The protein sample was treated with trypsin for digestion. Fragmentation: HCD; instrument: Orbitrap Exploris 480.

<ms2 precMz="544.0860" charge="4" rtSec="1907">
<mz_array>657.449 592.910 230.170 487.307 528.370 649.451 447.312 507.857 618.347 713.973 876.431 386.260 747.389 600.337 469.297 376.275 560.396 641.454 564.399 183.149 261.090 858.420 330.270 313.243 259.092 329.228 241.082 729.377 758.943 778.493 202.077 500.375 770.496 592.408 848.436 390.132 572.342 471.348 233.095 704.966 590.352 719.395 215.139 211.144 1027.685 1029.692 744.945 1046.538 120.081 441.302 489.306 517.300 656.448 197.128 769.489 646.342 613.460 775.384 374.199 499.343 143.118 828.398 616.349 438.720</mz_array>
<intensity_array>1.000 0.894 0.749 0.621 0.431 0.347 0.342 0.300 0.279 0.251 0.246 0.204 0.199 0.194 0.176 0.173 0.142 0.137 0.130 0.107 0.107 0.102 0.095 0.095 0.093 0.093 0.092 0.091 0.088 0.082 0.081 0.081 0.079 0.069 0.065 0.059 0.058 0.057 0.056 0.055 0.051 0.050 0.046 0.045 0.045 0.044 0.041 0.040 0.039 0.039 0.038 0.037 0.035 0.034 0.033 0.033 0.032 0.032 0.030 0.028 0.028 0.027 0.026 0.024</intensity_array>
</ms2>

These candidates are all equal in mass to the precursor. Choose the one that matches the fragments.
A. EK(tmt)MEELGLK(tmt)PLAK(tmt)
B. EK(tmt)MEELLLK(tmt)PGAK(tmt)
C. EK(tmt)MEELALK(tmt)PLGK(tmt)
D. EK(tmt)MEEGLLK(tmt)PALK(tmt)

Best fit: A
Ion matches (b and y): 19 for A, 12 for B, 11 for C and 17 for D.

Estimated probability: 0.99
Interpreted peaks: internal PL-CO (183.149); internal PL (211.144); intact tag (230.170); internal ME-CO (233.095); internal EE-H2O (241.082); internal EE (259.092); internal ME (261.090); y4++ (329.228); b4++ (374.199); y1 (376.275); internal MEE (390.132); b5++ (438.720); y2 (447.312); b2-H2O (469.297); internal LK(tmt) (471.348); b2 (487.307); internal K(tmt)M (489.306); y5-NH3++ (499.343); y5++ (507.857); internal GLK(tmt) (528.370); y3 (560.396); y6++ (564.399); a3 (590.352); y7++ (592.910); b3-H2O (600.337); b3 (618.347); internal LGLK(tmt) (641.454); y8++ (649.451); y4 (657.449); y9-H2O++ (704.966); y9++ (713.973); a4 (719.395); b4-H2O (729.377); b4 (747.389); b9++ (758.943); y10-H2O++ (769.489); y10++ (778.493); a5 (848.436); b5-H2O (858.420); b5 (876.431); b7 (1046.538)